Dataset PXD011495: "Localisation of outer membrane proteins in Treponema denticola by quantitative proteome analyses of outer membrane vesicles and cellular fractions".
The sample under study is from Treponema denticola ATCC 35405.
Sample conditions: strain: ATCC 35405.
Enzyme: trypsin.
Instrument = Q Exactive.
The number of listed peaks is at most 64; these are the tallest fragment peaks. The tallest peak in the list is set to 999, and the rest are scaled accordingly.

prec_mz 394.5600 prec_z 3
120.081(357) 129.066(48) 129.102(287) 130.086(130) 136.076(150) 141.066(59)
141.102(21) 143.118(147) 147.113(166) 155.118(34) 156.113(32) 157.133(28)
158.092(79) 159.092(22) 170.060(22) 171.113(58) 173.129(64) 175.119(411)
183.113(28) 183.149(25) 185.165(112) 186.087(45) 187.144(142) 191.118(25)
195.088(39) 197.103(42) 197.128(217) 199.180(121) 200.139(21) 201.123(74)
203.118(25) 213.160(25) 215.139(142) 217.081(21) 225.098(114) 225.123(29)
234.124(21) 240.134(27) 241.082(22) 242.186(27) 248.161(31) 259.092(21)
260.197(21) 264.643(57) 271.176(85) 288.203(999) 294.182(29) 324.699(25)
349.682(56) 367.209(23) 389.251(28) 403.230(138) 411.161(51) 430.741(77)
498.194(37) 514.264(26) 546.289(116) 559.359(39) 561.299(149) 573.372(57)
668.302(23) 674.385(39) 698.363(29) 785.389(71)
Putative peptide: IIGISHGTDIR (secure, 99%)
PTMs: none; Error: +1.5 ppm; Protein: Glycosyl transferase, group 1 family protein (TDE_0374, Q73QR9); Protein's organism: Treponema denticola; Observed mass: 1180.658 Da
Fragment ions:
120.081(357) [n/a] 129.066(48) [n/a] 129.102(287) [n/a] 130.086(130) [n/a] 136.076(150) [n/a] 141.066(59) [n/a]
141.102(21) [n/a] 143.118(147) [n/a] 147.113(166) [n/a] 155.118(34) [n/a] 156.113(32) [n/a] 157.133(28) [n/a]
158.092(79) [y1-NH3] 159.092(22) [n/a] 170.060(22) [n/a] 171.113(58) [n/a] 173.129(64) [n/a] 175.119(411) [y1]
183.113(28) [n/a] 183.149(25) [n/a] 185.165(112) [n/a] 186.087(45) [n/a] 187.144(142) [n/a] 191.118(25) [n/a]
195.088(39) [n/a] 197.103(42) [n/a] 197.128(217) [n/a] 199.180(121) [a2] 200.139(21) [n/a] 201.123(74) [n/a]
203.118(25) [n/a] 213.160(25) [n/a] 215.139(142) [n/a] 217.081(21) [n/a] 225.098(114) [n/a] 225.123(29) [n/a]
234.124(21) [n/a] 240.134(27) [n/a] 241.082(22) [n/a] 242.186(27) [n/a] 248.161(31) [n/a] 259.092(21) [n/a]
260.197(21) [n/a] 264.643(57) [n/a] 271.176(85) [y2-NH3] 288.203(999) [y2] 294.182(29) [n/a] 324.699(25) [n/a]
349.682(56) [y6^2] 367.209(23) [n/a] 389.251(28) [n/a] 403.230(138) [y3] 411.161(51) [int(HGTD)] 430.741(77) [n/a]
498.194(37) [n/a] 514.264(26) [n/a] 546.289(116) [n/a] 559.359(39) [n/a] 561.299(149) [y5] 573.372(57) [n/a]
668.302(23) [n/a] 674.385(39) [n/a] 698.363(29) [y6] 785.389(71) [y7]